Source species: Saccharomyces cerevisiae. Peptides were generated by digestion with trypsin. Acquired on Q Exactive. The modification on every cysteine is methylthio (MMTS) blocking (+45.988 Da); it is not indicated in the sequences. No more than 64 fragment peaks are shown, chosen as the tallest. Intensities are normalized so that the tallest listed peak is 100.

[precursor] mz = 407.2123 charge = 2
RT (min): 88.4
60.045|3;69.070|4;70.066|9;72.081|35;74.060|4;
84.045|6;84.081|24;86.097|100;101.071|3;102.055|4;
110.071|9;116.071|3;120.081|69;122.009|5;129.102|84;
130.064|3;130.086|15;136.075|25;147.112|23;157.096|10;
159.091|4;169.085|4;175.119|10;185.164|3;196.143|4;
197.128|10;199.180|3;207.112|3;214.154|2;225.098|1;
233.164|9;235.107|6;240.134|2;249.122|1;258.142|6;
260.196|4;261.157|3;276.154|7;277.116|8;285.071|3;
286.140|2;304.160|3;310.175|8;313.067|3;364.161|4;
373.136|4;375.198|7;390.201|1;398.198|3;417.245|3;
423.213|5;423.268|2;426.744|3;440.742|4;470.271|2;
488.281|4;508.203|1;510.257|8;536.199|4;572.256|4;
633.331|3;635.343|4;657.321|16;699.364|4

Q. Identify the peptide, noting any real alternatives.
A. GVFSFEK, fairly high

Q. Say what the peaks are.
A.
147.112  y1 +K
276.154  y2 +E
510.257  y4 +SF
657.321  y5 +F
157.096  b2 +GV
304.160  b3 +F
130.086  y1-NH3
258.142  y2-H2O
129.102  a2
207.112  int FS-CO
235.107  int FS
249.122  int FE-CO
277.116  int FE
60.045  Imm-S
72.081  Imm-V
84.045  Imm-E-H2O
84.081  Imm-K-NH3
102.055  Imm-E
120.081  Imm-F